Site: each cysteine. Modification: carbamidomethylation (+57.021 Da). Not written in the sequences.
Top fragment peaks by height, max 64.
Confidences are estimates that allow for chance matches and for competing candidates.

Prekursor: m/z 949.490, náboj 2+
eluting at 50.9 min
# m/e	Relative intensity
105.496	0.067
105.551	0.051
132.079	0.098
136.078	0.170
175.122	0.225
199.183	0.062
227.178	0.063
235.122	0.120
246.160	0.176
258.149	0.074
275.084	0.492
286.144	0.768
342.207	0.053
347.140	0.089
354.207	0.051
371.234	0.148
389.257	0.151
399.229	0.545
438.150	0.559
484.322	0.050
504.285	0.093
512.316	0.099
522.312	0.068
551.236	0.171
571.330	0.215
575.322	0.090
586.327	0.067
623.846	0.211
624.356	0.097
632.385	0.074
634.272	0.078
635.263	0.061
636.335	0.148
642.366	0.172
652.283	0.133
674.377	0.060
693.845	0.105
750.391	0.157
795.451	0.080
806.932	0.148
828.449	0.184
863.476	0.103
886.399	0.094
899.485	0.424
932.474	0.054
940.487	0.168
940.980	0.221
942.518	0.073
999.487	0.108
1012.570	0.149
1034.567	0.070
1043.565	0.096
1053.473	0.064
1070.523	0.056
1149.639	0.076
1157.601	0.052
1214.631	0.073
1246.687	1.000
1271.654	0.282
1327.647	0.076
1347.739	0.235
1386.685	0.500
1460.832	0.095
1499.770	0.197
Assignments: 175.122 y1 +R; 246.160 y2 +A; 571.330 y5 +PVE; 642.366 y6 +A; 828.449 y7 +W; 899.485 y8 +A; 1012.570 y9 +I; 1149.639 y10 +H; 575.322 y10^2; 1246.687 y11 +P; 623.846 y11^2; 1347.739 y12 +T; 674.377 y12^2; 1460.832 y13 +L; 275.084 b2 +NC; 438.150 b3 +Y; 551.236 b4 +L; 652.283 b5 +T; 886.399 b7 +PH; 999.487 b8 +I; 1070.523 b9 +A; 1327.647 b11 +WA; 624.356 y6-H2O; 634.272 b5-H2O; 635.263 b5-NH3; 940.487 p-H2O^2; 940.980 p-NH3^2; 235.122 int(PH); 136.078 immonium Y
ID: NCYLTPHIAWAPVEAR
P(correct): 0.99
Modifications: only the fixed ones; Explained intensity: 55%

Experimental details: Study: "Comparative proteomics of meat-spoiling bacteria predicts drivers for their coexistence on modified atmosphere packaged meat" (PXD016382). The sample: material: bacterial cells; medium: meat simulation medium; time: exponential growth phase. The enzyme used for digestion was trypsin. Fragment spectra were generated by HCD and measured on Q Exactive HF-X.